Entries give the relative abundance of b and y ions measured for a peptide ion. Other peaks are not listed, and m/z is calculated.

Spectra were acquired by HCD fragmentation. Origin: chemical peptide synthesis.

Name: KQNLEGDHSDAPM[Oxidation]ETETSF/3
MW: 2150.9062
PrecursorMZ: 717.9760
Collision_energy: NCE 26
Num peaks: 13
166.0863 57 y1
253.1183 74 y2
354.1660 23 y3
461.7225 10 b8^2
562.7520 10 b10^2
598.2706 45 b11^2
720.3146 34 b13^2
784.8359 60 b14^2
835.3597 48 b15^2
891.3622 32 y16^2
899.8810 100 b16^2
950.4049 62 b17^2
993.9209 28 b18^2

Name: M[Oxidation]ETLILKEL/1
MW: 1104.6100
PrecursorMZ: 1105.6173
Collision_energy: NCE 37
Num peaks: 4
277.0853 100 b2
378.1329 67 b3
389.2395 30 y3
491.2170 25 b4

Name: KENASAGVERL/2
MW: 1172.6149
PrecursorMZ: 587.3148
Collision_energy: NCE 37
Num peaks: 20
132.1019 1 y1
258.1448 17 b2
287.1714 2 y5^2
288.2030 19 y2
372.1878 7 b3
417.2456 8 y3
443.2249 7 b4
516.3140 5 y4
521.7675 6 b10^2
530.2569 3 b5
573.3355 37 y5
601.2940 4 b6
644.3726 39 y6
658.3155 3 b7
731.4046 77 y7
757.3839 3 b8
802.4418 44 y8
886.4265 3 b9
916.4847 100 y9
1045.5272 77 y10

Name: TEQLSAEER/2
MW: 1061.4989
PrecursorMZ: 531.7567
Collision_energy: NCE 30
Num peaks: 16
175.1190 8 y1
231.0975 49 b2
252.6243 1 y4^2
296.1403 6 y5^2
304.1616 19 y2
352.6823 1 y6^2
359.1561 38 b3
416.7116 6 y7^2
433.2041 14 y3
472.2402 6 b4
504.2412 26 y4
559.2722 1 b5
591.2733 100 y5
704.3574 74 y6
832.4159 86 y7
961.4585 3 y8

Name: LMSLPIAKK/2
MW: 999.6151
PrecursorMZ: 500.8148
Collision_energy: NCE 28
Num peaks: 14
147.1128 4 y1
245.1318 21 b2
275.2078 4 y2
278.6945 2 y5^2
332.1638 13 b3
346.2449 6 y3
378.7525 4 y7^2
444.2728 12 y8^2
445.2479 1 b4
459.3289 1 y4
556.3817 47 y5
669.4658 9 y6
756.4978 100 y7
887.5383 23 y8

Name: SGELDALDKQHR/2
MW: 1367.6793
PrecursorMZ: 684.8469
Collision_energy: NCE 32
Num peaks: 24
145.0608 23 b2
175.1190 47 y1
274.1034 100 b3
312.1779 24 y2
387.1874 12 b4
398.7249 6 y6^2
434.2434 29 y7^2
440.2365 22 y3
491.7569 20 y8^2
502.2144 18 b5
548.2989 48 y9^2
568.3314 68 y4
573.2515 13 b6
612.8202 12 y10^2
641.3309 22 y11^2
683.3583 73 y5
686.3356 6 b7
796.4424 56 y6
801.3625 6 b8
867.4796 69 y7
982.5065 99 y8
1057.5160 6 b10
1095.5906 26 y9
1194.5750 6 b11

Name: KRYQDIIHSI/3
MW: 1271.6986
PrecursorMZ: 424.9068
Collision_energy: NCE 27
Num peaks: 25
110.0706 100 H immonium
132.1019 29 y1
143.1053 1 b2^2
219.1339 65 y2
224.6370 6 b3^2
285.2033 2 b2
288.6663 2 b4^2
291.6841 2 y5^2
346.1797 28 b5^2
356.1928 32 y3
402.7218 23 b6^2
413.2269 55 y7^2
448.2667 6 b3
459.2638 25 b7^2
469.2769 27 y4
527.7933 64 b8^2
571.3093 30 b9^2
572.8091 17 y9^2
576.3253 6 b4
582.3610 12 y5
691.3522 22 b5
697.3879 16 y6
804.4363 20 b6
825.4465 1 y7
917.5203 37 b7

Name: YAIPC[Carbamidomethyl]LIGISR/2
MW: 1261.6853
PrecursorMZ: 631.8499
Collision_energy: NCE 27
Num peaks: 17
175.1190 1 y1
235.1077 43 b2
262.1510 2 y2
348.1918 7 b3
375.2350 1 y3
409.7313 1 y7^2
432.2565 6 y4
458.2577 86 y8^2
514.7997 16 y9^2
545.3406 4 y5
605.2752 1 b5
658.4246 6 y6
718.3593 1 b6
818.4553 5 y7
915.5081 100 y8
1028.5922 4 y9
1099.6293 1 y10

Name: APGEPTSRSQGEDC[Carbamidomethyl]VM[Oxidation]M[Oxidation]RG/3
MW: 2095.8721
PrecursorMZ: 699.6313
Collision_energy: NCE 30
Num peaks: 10
169.0972 19 b2
226.1186 13 b3
355.1612 36 b4
526.2112 4 y4
772.8162 4 y13^2
823.3400 4 y14^2
871.8664 100 y15^2
900.3372 4 y7
936.3877 5 y16^2
964.8984 34 y17^2

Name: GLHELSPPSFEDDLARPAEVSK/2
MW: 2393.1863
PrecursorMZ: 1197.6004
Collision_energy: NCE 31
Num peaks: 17
308.1717 45 b3
437.2143 77 b4
550.2984 49 b5
630.3457 5 y6
637.3304 87 b6
786.4468 5 y7
879.4388 27 y16^2
970.5680 16 y9
1031.4974 5 b19^2
1081.0316 5 b20^2
1085.5950 17 y10
1112.5476 12 y20^2
1200.6219 5 y11
1329.6644 5 y12
1660.8177 13 y15
1757.8705 100 y16
1844.9025 24 y17